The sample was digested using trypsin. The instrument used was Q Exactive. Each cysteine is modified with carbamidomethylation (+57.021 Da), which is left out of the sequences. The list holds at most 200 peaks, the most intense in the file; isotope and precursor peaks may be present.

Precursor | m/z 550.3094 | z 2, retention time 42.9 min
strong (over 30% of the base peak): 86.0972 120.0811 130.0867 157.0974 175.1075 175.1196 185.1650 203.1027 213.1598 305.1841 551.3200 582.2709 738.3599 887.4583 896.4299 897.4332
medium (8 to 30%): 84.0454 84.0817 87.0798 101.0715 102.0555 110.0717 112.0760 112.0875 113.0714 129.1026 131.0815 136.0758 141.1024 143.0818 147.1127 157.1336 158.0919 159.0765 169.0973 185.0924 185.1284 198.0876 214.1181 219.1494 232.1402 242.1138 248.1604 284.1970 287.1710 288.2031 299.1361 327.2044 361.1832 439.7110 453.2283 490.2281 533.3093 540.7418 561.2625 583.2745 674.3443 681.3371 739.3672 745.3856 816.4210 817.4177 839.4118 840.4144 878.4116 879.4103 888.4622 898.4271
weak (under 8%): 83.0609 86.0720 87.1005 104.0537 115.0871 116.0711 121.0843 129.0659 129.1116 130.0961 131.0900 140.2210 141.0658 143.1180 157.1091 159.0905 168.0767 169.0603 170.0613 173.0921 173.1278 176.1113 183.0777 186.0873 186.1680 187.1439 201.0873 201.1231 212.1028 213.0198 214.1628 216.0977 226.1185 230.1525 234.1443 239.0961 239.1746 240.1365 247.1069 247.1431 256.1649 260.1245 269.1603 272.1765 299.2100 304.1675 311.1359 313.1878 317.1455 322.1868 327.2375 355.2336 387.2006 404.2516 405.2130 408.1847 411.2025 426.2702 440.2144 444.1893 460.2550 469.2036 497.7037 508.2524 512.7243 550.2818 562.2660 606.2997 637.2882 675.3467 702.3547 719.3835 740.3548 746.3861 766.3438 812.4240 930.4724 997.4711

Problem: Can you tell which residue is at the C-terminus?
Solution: The residue is arginine (R).

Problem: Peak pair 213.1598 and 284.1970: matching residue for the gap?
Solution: Between the peaks lies a gap of 71.0372, matching alanine (A), for which the residue mass is 71.0371.

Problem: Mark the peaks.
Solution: 84.0454 E-18 immonium | 86.0972 L/I immonium | 87.1005 L/I immonium+i | 102.0555 E immonium | 112.0875 R-17 immonium | 157.1091 y1-18 | 158.0919 y1-17 | 175.1196 y1 | 185.1650 a2 | 186.1680 a2+i | 213.1598 b2 | 214.1181 int(AAA) | 214.1628 b2+i | 232.1402 y2 | 256.1649 int(LAA) | 284.1970 b3 | 327.2044 int(LAAA) | 327.2375 a4 | 355.2336 b4 | 361.1832 y3 | 426.2702 b5 | 490.2281 y4 | 561.2625 y5 | 562.2660 y5+i | 674.3443 y6 | 675.3467 y6+i | 745.3856 y7 | 746.3861 y7+i | 816.4210 y8 | 817.4177 y8+i | 887.4583 y9 | 888.4622 y9+i

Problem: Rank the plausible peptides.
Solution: VLAAALAEEGR
Confidence: 99%

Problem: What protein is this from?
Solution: SseB protein N-terminal domain-containing protein (Pden_1237, A1B1E8), residues 84 to 94.

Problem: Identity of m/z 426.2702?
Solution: The peak at m/z 426.2702 comes from b5, that is, the first 5 residues (VLAAA), charge 1+.

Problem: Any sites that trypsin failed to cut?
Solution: Count: 0.

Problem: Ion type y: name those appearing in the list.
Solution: y1, y2, y3, y4, y5, y6, y7, y8 and y9.